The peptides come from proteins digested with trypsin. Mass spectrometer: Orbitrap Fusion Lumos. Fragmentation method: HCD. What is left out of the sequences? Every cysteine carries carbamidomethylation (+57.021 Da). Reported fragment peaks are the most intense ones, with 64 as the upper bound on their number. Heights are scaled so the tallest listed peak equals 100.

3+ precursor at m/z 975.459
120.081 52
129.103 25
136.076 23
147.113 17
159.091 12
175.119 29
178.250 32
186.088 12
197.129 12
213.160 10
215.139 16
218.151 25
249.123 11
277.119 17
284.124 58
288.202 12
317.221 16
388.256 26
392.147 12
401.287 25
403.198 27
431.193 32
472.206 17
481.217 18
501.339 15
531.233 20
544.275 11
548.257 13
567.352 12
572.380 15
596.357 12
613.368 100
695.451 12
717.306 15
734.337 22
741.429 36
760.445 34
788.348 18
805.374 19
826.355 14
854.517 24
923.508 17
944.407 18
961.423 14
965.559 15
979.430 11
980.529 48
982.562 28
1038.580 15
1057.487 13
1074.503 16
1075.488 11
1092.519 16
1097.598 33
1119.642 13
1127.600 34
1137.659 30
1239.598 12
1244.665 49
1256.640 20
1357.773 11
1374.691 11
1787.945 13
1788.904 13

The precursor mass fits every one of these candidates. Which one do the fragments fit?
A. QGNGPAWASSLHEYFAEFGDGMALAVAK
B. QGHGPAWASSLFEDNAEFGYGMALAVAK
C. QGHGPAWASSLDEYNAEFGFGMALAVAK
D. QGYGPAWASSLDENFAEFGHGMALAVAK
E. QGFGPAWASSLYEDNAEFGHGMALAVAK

B

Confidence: 0.99
Fragment assignments: 147.11 is y1, 218.15 is y2, 317.22 is y3, 388.26 is y4, 501.34 is y5, 572.38 is y6, 760.45 is y8, 923.51 is y9, 980.53 is y10, 1127.60 is y11, 1256.64 is y12, 186.09 is b2, 548.26 is b6, 734.34 is b7, 805.37 is b8, 403.20 is b8^2, 979.43 is b10, 1092.52 is b11, 1239.60 is b12, 129.10 is y1-H2O, 531.23 is b6-NH3, 717.31 is b7-NH3, 788.35 is b8-NH3, 961.42 is b10-H2O, 481.22 is b10-H2O^2, 1074.50 is b11-H2O, 1075.49 is b11-NH3, 826.36 is b16-NH3^2, 249.12 is int FE-CO, 277.12 is int FE, 392.15 is int FED, 120.08 is F immonium, 136.08 is Y immonium, 159.09 is W immonium
Likely co-fragmented peptide: EIAEKPLGTVVPADFIFDQLQPDLLR, 3+, precursor 975.53. Ions: 175.12 is y1, 288.20 is y2, 401.29 is y3, 613.37 is y5, 741.43 is y6, 854.52 is y7, 1038.58 is b10, 1097.60 is y9, 1137.66 is b11, 1244.67 is y10, 1787.95 is y15